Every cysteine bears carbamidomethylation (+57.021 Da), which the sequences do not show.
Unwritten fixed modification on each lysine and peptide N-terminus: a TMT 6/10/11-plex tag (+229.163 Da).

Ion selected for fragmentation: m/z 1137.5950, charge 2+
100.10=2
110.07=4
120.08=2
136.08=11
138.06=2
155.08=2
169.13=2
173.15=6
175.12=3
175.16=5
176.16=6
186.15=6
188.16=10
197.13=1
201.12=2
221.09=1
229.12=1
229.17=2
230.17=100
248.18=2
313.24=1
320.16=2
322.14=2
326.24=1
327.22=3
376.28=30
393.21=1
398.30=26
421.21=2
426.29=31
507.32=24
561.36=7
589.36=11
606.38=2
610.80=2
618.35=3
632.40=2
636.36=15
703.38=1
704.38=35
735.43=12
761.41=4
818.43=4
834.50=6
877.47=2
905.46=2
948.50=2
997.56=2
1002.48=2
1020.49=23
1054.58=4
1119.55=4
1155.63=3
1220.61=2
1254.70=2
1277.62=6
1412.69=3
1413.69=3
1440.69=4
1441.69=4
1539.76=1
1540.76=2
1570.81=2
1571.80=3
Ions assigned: 376.28 (y1) | 507.32 (y2) | 636.36 (y3) | 735.43 (y4) | 834.50 (y5) | 997.56 (y6) | 1054.58 (y7) | 1155.63 (y8) | 1254.70 (y9) | 1570.81 (y13) | 327.22 (b1) | 426.29 (b2) | 589.36 (b3) | 704.38 (b4) | 761.41 (b5) | 818.43 (b6) | 905.46 (b7) | 1020.49 (b8) | 1119.55 (b9) | 1220.61 (b10) | 1277.62 (b11) | 1440.69 (b12) | 1539.76 (b13) | 618.35 (y3-H2O) | 1002.48 (b8-H2O) | 398.30 (a2) | 561.36 (a3) | 877.47 (a7) | 1412.69 (a12) | 201.12 (int. VT) | 221.09 (int. GY) | 229.12 (int. VE) | 320.16 (int. GYV) | 322.14 (int. TGY) | 421.21 (int. VTGY) | 136.08 (imm(Y)) | 230.17 (cleaved tag) | 1413.69 (a12 isotope) | 1441.69 (b12 isotope) | 1540.76 (b13 isotope) | 1571.80 (y13 isotope)
Ranked matches:
1. PVYDGGSDVTGYVVEMK | 99%
Modified residues: only the fixed ones; Error: +4.4 ppm; Explained intensity: 86%; Backbone bonds with an ion: 16 of 16; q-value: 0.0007; Taxon: Mus musculus; Precursor neutral mass: 2273.175 Da; Order not fixed by the main ion series: none

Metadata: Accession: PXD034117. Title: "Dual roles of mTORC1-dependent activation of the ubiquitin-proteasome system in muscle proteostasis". The sample under study is from Mus musculus. Recorded for this sample: material: skeletal muscle. Protein digestion was performed with trypsin. Data were collected on Q Exactive HF.